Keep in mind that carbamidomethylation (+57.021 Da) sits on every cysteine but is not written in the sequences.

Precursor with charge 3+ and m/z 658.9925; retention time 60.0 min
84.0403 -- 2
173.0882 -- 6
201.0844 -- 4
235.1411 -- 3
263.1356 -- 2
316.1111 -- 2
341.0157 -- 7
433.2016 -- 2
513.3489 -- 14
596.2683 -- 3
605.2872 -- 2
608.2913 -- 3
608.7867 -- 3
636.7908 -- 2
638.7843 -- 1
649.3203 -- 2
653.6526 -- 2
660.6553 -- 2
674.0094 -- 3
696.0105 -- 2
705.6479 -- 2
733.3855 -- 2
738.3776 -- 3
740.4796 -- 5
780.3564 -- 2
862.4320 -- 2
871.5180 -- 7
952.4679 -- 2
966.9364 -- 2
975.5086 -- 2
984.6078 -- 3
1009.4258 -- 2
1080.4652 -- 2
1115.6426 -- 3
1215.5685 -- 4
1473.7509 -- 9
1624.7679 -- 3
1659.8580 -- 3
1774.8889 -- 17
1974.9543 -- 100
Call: AEDSVNDEMLMNIPLRK
P(correct): 0.99
Modified residues: none
Chemical formula: C82H139N23O29S2
Theoretical neutral mass: 1973.9550 Da
Intensity explained: 71%
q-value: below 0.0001
Protein match: Large ribosomal subunit protein eL31 (rpl31e, A0A1N5WUC9)
Position in protein: 2-18
Order not shown by the fragments: S4-V5, N6-E8, N12-I13, P14-K17
Peak labels:
  513.3489 y4
  740.4796 y6
  871.5180 y7
  984.6078 y8
  1115.6426 y9
  1473.7509 y12
  1659.8580 y14
  1774.8889 y15
  952.4679 y16^2
  201.0844 b2
  316.1111 b3
  1974.9543 prec

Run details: The biological material was derived from Cuniculiplasma divulgatum. Cells bead-beaten in ammonium bicarbonate with protease inhibitors; RapiGest denaturation, DTT/iodoacetamide, overnight trypsin digestion; glycophosphorylase B standard spiked; nanoACQUITY UPLC with SYNAPT G2-Si label-free quantification. Experimental condition: strain: S5 (JCM 30642T); material: cells; medium: modified DSMZ medium 88. The protein sample was treated with trypsin for digestion.